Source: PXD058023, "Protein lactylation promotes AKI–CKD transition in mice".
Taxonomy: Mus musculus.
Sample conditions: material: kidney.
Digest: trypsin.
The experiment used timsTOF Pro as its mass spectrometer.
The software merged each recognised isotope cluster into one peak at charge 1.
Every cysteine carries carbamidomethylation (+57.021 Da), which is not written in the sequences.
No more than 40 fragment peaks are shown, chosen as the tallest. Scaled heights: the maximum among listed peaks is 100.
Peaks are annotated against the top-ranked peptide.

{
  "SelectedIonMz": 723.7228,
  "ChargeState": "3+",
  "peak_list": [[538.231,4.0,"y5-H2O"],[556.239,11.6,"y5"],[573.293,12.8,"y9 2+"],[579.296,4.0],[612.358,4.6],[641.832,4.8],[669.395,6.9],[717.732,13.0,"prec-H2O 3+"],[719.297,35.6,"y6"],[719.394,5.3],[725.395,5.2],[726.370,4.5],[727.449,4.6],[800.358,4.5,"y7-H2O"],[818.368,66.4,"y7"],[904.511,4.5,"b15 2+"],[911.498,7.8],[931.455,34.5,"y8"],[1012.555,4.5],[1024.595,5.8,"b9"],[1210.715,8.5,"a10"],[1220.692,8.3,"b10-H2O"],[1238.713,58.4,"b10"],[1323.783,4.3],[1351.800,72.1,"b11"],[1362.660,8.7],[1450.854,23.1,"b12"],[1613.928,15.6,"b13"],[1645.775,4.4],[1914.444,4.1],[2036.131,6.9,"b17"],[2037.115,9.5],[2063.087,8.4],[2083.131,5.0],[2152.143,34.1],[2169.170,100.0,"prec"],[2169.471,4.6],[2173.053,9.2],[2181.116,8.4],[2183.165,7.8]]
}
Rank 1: LNRPLTLSEK(hib)IVYGHLDD (confidence 0.40)
Neutral mass: 2168.147 Da